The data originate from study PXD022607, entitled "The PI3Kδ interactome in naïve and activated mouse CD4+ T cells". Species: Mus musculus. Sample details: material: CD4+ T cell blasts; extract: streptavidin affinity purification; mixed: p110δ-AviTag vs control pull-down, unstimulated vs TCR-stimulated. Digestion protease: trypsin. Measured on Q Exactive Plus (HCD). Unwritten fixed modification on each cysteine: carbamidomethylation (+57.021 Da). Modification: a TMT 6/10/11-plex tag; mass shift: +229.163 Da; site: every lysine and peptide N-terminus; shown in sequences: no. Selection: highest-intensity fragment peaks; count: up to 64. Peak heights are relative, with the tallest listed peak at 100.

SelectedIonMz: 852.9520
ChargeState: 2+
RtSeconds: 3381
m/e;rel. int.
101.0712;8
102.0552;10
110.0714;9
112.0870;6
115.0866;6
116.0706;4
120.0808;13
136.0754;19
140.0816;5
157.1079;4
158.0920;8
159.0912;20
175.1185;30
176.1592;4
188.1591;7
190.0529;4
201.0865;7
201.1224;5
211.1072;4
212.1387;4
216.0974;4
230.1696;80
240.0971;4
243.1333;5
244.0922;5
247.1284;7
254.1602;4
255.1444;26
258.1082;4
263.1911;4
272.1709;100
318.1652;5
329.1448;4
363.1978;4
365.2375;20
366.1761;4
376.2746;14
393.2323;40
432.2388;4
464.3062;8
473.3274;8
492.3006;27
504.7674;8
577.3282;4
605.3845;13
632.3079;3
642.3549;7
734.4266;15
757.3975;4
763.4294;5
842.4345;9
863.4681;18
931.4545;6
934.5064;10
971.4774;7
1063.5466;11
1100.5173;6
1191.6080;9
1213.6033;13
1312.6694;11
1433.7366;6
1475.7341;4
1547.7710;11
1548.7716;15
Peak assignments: 175.1185 y1, 272.1709 y2, 642.3549 y5, 842.4345 y7, 971.4774 y8, 1100.5173 y9, 1213.6033 y10, 1312.6694 y11, 393.2323 b1, 492.3006 b2, 605.3845 b3, 734.4266 b4, 863.4681 b5, 934.5064 b6, 1063.5466 b7, 1191.6080 b8, 1433.7366 b10, 157.1079 y1-H2O, 158.0920 y1-NH3, 254.1602 y2-H2O, 255.1444 y2-NH3, 365.2375 a1, 464.3062 a2, 201.0865 internal-EA, 240.0971 internal-EQ-H2O, 243.1333 internal-LE, 258.1082 internal-EQ, 329.1448 internal-AEQ, 101.0712 imm. Q, 102.0552 imm. E, 112.0870 imm. R-NH3, 136.0754 imm. Y, 230.1696 cleaved tag
Possible identities: {"YVLEEAEQLEPR": "confident"}
Modified residues: only the fixed ones
Molecular formula: C73[13C]4H122N17[15N]O25
Theoretical neutral mass: 1703.8933 Da
Mass error: -2.3 ppm
Intensity explained: 73%
Bonds covered: 10 of 11
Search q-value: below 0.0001
Source protein: Pre-mRNA-splicing factor 38A (Prpf38a, Q4FK66)
Residues: 169-180